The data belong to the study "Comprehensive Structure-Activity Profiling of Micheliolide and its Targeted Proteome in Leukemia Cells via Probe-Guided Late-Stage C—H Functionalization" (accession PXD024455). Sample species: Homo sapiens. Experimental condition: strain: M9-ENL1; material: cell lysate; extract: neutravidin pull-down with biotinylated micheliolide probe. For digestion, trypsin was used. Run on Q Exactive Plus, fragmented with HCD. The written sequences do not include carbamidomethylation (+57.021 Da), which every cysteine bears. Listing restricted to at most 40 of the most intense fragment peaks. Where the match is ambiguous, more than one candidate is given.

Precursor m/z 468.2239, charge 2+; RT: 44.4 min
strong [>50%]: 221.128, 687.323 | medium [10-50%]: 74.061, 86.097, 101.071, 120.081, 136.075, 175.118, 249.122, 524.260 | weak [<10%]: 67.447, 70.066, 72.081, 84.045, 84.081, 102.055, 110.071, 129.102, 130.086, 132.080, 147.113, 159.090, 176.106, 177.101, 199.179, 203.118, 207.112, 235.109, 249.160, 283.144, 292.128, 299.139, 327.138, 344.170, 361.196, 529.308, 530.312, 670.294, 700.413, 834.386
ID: TFM[Oxidation]DHLR, 95%
Chemical formula: C40H62N12O12S | Calculated monoisotopic mass: 934.4331 Da | Explained intensity: 60%
Peak identities:
74.06: a1
86.10: Imm-L/I
110.07: Imm-H
120.08: Imm-F
175.12: y1
221.13: a2
249.12: b2
670.29: y5-NH3
687.32: y5
834.39: y6